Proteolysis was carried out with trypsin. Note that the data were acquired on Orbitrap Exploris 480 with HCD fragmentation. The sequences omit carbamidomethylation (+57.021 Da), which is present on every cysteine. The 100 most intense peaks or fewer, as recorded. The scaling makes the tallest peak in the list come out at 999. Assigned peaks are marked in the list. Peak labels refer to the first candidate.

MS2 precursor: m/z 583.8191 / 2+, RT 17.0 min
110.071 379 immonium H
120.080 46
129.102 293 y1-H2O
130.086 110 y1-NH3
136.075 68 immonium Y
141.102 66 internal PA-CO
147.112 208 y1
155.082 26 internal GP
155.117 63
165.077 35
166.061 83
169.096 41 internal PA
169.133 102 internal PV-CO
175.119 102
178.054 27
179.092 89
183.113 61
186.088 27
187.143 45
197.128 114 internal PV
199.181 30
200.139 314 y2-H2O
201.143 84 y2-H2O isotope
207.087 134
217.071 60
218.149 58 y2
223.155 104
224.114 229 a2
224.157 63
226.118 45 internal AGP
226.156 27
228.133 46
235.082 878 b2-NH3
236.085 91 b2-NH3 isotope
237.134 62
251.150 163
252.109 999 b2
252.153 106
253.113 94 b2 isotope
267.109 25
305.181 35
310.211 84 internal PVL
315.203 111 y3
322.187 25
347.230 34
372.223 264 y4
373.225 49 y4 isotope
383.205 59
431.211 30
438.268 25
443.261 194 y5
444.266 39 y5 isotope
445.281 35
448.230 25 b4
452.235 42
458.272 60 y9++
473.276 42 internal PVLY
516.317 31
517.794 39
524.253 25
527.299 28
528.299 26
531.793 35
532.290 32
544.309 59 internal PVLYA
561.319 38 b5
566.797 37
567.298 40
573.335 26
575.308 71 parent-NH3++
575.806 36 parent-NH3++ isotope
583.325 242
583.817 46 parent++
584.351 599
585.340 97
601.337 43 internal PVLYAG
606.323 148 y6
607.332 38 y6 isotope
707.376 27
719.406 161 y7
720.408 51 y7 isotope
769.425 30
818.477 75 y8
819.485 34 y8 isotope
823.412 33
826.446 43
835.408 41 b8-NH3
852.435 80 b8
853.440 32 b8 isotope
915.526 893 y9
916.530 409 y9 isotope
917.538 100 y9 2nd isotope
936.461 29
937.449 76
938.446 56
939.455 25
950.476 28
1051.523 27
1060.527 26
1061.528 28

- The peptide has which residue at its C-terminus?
  Residue: lysine (K).

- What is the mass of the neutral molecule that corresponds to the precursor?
  It comes to 1165.624 Da, via (m/z − 1.00728) × 2.

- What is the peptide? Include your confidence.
  NHPVLYAGPAK (0.99)

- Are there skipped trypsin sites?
  Count: 0.

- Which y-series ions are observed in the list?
  y1, y2, y3, y4, y5, y6, y7, y8 and y9.

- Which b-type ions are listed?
  b2, b4, b5 and b8.